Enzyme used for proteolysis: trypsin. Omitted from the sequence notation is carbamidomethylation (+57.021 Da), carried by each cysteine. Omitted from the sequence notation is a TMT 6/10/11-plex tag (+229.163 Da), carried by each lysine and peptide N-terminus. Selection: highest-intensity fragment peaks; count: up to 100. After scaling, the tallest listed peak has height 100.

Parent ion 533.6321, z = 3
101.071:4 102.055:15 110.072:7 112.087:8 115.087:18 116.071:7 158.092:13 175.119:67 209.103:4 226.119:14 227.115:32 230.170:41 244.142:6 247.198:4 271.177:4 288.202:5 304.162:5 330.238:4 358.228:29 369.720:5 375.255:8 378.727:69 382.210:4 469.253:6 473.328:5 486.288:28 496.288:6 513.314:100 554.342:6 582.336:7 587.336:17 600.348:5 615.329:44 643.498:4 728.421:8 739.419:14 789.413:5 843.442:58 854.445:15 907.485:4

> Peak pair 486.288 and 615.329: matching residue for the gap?
The distance between the peaks is 129.041, which fits the residue mass of glutamate (E), 129.043.

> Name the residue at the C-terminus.
Arginine [R].

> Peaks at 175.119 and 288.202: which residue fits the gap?
Gap 113.083: leucine or isoleucine (L/I), residue mass 113.084.

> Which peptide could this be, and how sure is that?
1) QQELDSRPQLR [0.99]

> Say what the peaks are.
y1: 175.119
y2: 288.202
y4: 513.314
y6²⁺: 378.727
b1: 358.228
b2: 486.288
b3: 615.329
b4: 728.421
b5: 843.442
y1-NH3: 158.092
y2-NH3: 271.177
y4-NH3: 496.288
y6-NH3: 739.419
y6-H2O²⁺: 369.720
y7-NH3: 854.445
a1: 330.238
a3: 587.336
int PQ: 226.119
int SR: 244.142
int SRPQ: 469.253
imm. Q: 101.071
imm. E: 102.055
imm. R-NH3: 112.087
intact tag: 230.170

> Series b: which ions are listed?
b1, b2, b3, b4 and b5.

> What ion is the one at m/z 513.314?
m/z: 513.314 | Ion: y4 | Description: the last 4 residues (PQLR), charge 1+

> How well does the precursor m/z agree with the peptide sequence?
Calc. m/z 533.6319, error +0.4 ppm.